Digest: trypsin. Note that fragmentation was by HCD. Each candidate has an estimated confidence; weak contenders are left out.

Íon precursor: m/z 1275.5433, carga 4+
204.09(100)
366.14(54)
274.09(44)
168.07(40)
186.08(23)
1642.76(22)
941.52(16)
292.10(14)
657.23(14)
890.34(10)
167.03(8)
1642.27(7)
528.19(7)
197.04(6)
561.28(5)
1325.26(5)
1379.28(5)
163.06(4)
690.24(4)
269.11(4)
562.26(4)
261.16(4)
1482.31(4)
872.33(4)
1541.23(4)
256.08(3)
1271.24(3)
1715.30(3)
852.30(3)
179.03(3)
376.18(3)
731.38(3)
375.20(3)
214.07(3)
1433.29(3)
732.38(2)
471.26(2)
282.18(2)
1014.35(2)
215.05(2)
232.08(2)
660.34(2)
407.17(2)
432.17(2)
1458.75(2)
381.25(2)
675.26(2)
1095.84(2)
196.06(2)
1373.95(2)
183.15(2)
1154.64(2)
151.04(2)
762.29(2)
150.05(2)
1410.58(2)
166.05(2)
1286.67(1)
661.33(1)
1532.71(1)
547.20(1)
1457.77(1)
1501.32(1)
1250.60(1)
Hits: no peptide assigned
Measured neutral mass: 5098.144 Da